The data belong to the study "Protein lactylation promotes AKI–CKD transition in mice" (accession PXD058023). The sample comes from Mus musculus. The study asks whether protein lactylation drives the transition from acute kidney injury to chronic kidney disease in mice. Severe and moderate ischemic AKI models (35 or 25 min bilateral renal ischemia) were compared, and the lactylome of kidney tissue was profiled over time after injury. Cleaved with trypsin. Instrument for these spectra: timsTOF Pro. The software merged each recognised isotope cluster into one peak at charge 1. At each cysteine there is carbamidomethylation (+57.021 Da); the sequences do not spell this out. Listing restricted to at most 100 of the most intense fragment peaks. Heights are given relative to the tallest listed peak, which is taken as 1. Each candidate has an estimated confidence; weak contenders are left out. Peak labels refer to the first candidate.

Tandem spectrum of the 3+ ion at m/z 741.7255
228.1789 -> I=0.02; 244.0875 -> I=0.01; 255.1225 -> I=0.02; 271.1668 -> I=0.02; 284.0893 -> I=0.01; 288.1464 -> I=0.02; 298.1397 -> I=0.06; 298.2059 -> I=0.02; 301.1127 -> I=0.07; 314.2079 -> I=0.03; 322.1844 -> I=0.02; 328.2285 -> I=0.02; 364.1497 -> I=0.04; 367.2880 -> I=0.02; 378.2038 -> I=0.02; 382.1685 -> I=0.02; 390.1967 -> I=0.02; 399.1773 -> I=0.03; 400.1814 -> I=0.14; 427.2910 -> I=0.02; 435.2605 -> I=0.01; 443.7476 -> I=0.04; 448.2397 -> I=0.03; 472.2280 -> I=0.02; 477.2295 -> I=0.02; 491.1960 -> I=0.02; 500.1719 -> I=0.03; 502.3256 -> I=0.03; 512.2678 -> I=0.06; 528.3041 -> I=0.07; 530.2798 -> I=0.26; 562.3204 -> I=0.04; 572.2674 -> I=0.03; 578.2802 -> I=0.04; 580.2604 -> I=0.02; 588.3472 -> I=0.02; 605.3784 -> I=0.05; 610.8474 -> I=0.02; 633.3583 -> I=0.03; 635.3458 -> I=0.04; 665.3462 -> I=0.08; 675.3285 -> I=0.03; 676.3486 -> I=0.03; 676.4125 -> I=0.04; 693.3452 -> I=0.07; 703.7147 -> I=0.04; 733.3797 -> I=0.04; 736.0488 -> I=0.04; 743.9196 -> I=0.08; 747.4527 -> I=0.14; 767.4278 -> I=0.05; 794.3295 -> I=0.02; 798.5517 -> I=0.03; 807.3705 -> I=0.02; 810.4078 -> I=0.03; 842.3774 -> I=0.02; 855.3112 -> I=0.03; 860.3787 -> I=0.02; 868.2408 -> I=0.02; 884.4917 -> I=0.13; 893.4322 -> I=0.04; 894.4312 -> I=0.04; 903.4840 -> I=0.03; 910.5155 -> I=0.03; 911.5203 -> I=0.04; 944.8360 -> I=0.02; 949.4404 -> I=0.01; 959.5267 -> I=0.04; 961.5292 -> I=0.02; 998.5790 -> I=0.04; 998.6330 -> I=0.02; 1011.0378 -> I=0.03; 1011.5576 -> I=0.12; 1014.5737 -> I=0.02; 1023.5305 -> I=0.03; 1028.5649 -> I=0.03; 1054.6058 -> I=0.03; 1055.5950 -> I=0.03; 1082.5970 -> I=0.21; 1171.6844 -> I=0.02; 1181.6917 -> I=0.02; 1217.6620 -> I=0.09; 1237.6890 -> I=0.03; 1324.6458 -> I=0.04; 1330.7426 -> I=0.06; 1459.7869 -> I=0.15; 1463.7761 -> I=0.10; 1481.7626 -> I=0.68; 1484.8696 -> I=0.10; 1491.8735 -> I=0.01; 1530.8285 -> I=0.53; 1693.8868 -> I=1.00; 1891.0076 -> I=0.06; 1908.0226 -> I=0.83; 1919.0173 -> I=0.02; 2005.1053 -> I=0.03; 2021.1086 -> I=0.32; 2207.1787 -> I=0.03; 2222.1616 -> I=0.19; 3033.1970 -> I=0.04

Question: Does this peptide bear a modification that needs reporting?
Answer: Yes, the peptide is modified: hydroxyisobutyrylation on K4.

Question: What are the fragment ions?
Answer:
884.4917: y8
1054.6058: y10 +GI
1217.6620: y11 +Y
1330.7426: y12 +I
1459.7869: y13 +E
1530.8285: y14 +A
1693.8868: y15 +Y
1908.0226: y16 +K[hydroxyisobutyryl]
2021.1086: y17 +I
530.2798: b4
693.3452: b5 +Y
893.4322: b7 +AE
1891.0076: y16-NH3
298.1397: b3-H2O
512.2678: b4-H2O
675.3285: b5-H2O
665.3462: a5
736.0488: parent-NH3+++
364.1497: int. YAE
378.2038: int. K[hydroxyisobutyryl]Y
562.3204: int. IK[hydroxyisobutyryl]YA
578.2802: int. K[hydroxyisobutyryl]YAE
894.4312: b7 isotope

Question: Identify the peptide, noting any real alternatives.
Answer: DSIK[hydroxyisobutyryl]YAEIYGISSAHTLLR
Chance of being right: 0.90

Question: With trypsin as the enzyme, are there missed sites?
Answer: No missed cleavages.

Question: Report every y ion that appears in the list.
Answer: y8, y10, y11, y12, y13, y14, y15, y16 and y17.

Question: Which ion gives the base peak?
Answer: That peak, m/z 1693.8868, is y15: the last 15 residues (YAEIYGISSAHTLLR), charge 1+.